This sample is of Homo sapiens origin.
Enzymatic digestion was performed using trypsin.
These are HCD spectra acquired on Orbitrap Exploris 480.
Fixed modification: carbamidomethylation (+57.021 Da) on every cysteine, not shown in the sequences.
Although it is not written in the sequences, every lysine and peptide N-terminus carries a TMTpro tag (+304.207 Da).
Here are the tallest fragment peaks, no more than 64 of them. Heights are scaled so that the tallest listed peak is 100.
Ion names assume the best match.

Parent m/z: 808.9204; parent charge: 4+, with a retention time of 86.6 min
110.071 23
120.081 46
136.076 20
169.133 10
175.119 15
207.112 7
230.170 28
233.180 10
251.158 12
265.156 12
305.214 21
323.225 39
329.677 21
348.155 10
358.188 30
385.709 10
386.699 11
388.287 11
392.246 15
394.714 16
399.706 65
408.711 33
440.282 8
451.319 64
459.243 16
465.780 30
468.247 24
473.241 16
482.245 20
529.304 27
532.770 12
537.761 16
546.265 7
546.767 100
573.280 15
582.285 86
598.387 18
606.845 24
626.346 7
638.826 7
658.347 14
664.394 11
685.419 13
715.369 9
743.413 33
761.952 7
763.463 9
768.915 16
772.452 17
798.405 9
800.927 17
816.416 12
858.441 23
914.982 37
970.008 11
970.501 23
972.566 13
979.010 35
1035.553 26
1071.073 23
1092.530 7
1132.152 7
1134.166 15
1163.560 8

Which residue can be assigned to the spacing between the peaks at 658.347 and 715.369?
The residue mass of glycine (G) is 57.021, which matches the gap of 57.022.

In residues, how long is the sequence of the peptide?
A total of 23 residues.

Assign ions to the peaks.
y1 +K	451.319
y2 +F	598.387
y3 +S	685.419
y4 +S	772.452
y6 +SL	972.566
y10++	743.413
y11++ +D	800.927
y12++ +D	858.441
y13++ +L	914.982
y14++ +Q	979.010
y15++ +I	1035.553
y16++ +A	1071.073
b1 +S	392.246
b2 +H	529.304
b2++	265.156
b3 +E	658.347
b3++	329.677
b4 +G	715.369
b4++	358.188
b5 +T	816.416
b5++	408.711
b6++ +F	482.245
b7 +E	1092.530
b7++	546.767
b8 +A	1163.560
b8++	582.285
b9++ +I	638.826
y14-H2O++	970.008
y14-NH3++	970.501
b5-H2O	798.405
b5-H2O++	399.706
b6-H2O++	473.241
b7-H2O++	537.761
b8-H2O++	573.280
int. FEA	348.155
H immonium	110.071
F immonium	120.081
cleaved tag	305.214

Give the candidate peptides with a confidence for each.
SHEGTFEAIQLDDERIDSLSSFK (prob. 99%)

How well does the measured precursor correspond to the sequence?
Expected m/z 808.9209; deviation -0.6 ppm.

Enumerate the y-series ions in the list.
y1, y2, y3, y4, y6, y10, y11, y12, y13, y14, y15 and y16.